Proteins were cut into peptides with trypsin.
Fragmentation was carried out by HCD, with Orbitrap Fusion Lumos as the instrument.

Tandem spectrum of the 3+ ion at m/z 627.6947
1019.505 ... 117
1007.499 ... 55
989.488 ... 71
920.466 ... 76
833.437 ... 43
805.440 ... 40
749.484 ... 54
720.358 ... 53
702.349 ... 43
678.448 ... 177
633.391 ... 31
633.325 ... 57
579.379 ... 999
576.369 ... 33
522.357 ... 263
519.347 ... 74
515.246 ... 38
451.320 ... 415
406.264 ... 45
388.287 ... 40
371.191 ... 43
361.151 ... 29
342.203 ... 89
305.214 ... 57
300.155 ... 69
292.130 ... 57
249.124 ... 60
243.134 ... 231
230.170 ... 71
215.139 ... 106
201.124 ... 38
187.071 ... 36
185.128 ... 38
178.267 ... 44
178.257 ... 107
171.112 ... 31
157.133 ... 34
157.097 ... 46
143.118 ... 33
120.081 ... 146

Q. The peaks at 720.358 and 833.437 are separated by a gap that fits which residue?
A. They sit 113.079 apart, and that matches leucine or isoleucine (L/I) (residue mass 113.084).

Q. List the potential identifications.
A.
  LEVYQSIADLAVGAK(+304.21) | 99%

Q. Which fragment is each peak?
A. 579.379 y3; 451.320 y1; 522.357 y2; 243.134 b2; 678.448 y4; 1019.505 b9; 215.139 a2; 342.203 b3; 300.155 internal IAD; 633.325 b5; 305.214 cleaved tag; 292.130 internal YQ; 749.484 y5; 720.358 b6; 157.097 internal VG; 371.191 internal ADLA; 833.437 b7; 702.349 b6-H2O; 201.124 internal SI; 185.128 internal IA; 187.071 internal AD; 157.133 internal IA-CO; 143.118 internal AV-CO; 171.112 internal AV

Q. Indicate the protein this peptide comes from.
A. Myosin-binding protein C, cardiac-type (Mybpc3, O70468), residues 541 to 555.

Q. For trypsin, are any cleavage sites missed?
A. Zero missed sites.